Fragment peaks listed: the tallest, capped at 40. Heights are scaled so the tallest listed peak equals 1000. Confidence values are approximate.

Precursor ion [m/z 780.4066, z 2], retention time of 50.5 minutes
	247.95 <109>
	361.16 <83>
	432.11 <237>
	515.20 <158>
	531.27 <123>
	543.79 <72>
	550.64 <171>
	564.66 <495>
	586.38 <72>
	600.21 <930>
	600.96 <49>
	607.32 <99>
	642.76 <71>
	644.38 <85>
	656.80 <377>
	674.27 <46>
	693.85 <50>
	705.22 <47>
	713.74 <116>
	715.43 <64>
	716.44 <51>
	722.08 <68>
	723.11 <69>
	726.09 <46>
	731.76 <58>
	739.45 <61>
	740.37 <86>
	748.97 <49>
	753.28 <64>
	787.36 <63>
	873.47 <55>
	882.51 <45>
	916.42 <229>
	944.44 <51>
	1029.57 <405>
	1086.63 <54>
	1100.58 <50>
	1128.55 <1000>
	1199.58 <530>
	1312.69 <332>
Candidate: AAIC[Carbamidomethyl]SGKVEIVAIND
Match confidence: 99%
Elemental formula: C66H114N18O23S; Precursor error: -2.5 ppm; Bonds covered: 7 of 14; Termini: one end was not made by the enzyme
Peak annotations: 247.95 [y2]; 361.16 [y3]; 432.11 [y4]; 515.20 [b10++]; 531.27 [y5]; 564.66 [b11++]; 600.21 [b12++]; 644.38 [y6]; 656.80 [b13++]; 713.74 [b14++]; 787.36 [b8]; 916.42 [b9]; 1029.57 [b10]; 1100.58 [a11]; 1128.55 [b11]; 1199.58 [b12]; 1312.69 [b13]

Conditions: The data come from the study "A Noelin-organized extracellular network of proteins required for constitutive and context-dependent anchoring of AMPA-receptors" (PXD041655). The study's record names Mus musculus and Rattus norvegicus. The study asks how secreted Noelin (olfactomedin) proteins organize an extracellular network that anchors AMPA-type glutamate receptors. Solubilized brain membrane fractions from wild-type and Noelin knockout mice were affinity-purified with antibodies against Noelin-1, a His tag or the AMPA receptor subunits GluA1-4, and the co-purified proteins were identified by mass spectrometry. Recorded for this sample: method: Orbitrap Elite, nanoLC-MS/MS, CID top-10, positive; genotype: wild type; treatment: affinity purification with anti-GluA1-4 antibody mix. The peptides come from proteins digested with trypsin. Fragmentation was carried out by CID. Expect fragment mass errors of up to 0.5 m/z.